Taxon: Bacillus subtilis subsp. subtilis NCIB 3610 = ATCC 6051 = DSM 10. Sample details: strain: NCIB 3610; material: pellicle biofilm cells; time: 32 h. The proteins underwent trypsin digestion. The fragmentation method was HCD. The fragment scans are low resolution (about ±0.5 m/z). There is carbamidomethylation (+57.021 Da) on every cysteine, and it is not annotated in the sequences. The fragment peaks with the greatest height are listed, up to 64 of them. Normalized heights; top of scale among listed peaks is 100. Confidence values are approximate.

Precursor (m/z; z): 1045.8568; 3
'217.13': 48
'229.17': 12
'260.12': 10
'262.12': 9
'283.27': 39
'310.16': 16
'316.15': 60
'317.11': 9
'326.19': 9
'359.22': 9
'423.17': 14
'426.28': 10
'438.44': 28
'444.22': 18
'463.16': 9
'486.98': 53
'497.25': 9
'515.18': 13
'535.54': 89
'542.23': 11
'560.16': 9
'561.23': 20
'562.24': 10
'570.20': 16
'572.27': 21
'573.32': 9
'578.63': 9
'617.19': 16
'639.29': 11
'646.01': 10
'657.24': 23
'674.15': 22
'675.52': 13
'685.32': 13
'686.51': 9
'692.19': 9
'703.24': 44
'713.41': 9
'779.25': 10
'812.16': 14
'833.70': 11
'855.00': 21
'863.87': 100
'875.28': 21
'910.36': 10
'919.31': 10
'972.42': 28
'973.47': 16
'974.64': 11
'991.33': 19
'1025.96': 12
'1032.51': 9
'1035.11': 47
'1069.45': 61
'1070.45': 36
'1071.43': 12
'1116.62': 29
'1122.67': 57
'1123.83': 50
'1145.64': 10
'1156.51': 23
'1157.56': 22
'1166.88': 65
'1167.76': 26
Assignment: LDLNGAELTPIDGTPPDLFSPPPGCPFAAR, probability 0.90
Modified residues: only the fixed ones | Molecular formula: C141H215N35O44S | Calculated mass: 3134.5383 Da | Error: +3.3 ppm | Bonds covered: 8 of 29 | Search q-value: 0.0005 | Species: Bacillus subtilis | Residues whose order the peaks leave open: L1-E7, L8-T14, P15-F19, P23-C25, P26-F27, A28-R30
Peak assignments: {"y3": 317.11, "y9++": 486.98, "y5": 561.23, "y5 isotope": 562.24, "a7": 685.32, "y6-H2O": 703.24, "b7": 713.41, "y16++": 863.87, "y8": 875.28, "b9-NH3": 910.36, "y9": 972.42, "y9 isotope": 973.47, "y10": 1069.45, "y10 isotope": 1070.45, "y11": 1156.51}